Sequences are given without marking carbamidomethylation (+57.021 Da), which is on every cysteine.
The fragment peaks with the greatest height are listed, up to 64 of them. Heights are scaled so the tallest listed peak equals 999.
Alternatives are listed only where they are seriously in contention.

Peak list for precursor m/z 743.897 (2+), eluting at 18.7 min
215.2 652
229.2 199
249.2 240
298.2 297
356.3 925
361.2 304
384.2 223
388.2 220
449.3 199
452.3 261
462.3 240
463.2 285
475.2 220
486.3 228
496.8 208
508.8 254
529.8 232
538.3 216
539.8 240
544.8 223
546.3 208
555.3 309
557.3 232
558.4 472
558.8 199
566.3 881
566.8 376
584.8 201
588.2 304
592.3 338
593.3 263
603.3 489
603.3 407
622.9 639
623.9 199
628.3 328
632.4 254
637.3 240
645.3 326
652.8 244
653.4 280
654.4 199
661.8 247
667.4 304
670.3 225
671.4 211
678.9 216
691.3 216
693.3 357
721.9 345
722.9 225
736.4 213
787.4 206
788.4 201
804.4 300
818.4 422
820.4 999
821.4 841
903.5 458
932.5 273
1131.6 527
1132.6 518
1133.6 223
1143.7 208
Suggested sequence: EILPTIPHNDQPI [leaning, 80%]
Ion assignments:
* 215.2 = a2
* 229.2 = y2
* 356.3 = b3
* 566.3 = y10++
* 622.9 = y11++
* 667.4 = b6
* 820.4 = y7
* 1131.6 = y10

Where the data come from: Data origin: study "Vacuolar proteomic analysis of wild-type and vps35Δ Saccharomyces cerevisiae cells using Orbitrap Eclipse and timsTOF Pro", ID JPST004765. The sample was prepared from Saccharomyces cerevisiae. Sample conditions: strain: BY4741; material: isolated vacuoles; genotype: wild type; time: stationary phase. Proteins were subjected to digestion with trypsin. The fragment scans are low resolution (about ±0.5 m/z).